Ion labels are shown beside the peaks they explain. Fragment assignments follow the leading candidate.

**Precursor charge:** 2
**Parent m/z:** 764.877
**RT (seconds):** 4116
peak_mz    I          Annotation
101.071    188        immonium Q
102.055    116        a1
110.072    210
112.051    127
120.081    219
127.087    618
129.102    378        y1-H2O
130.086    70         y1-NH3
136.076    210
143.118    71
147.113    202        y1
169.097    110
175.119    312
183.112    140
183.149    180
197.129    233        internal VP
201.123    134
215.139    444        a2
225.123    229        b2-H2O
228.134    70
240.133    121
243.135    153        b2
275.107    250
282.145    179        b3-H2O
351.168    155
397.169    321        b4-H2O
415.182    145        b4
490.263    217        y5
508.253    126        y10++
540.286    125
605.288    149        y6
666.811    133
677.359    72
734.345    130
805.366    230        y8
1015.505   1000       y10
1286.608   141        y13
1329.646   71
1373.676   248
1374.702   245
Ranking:
- EIGDVPIAEDGQGTK [99%]
PTMs: none | Bonds covered: 7 of 14 | Source protein: Uncharacterized protein (D9Q98_000615, A0A9D4TYM8) | Residues: 173-187 | Organism: Chlorella vulgaris | Order not shown by the fragments: E1-I2, G3-D4, P6-I7, A8-E9, G11-T14

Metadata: The sample derives from Chlorella vulgaris. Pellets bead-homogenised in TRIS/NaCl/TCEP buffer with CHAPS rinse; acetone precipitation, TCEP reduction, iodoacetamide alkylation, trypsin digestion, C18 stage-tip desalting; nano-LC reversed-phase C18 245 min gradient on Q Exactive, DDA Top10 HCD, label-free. Sample conditions: material: whole cells; treatment: spark discharge; extract: pellet; time: directly processed. Protease used: trypsin. Which instrument and fragmentation? Q Exactive and HCD.